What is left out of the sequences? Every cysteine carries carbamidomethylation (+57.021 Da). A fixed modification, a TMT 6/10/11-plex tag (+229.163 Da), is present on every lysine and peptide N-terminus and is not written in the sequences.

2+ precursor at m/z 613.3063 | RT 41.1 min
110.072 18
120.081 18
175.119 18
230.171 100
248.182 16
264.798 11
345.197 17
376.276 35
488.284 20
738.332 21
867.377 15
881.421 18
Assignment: DMFDEALR 0.99
PTMs: only the fixed ones; Monoisotopic mass: 1224.6012 Da; Bond coverage: 4 of 7; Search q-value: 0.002; From protein: DNA replication licensing factor MCM4 (mcm4, Q6NZV2); Position in protein: 820-827
Explained peaks: y1 at 175.119, y4 at 488.284, y7 at 881.421, b1 at 345.197, b4 at 738.332, b5 at 867.377, imm(F) at 120.081, intact tag at 230.171

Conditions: The sample under study is from Danio rerio. The sample: material: testis; time: 21 days exposure. Digestion protease: trypsin. The measurements were made on Q Exactive.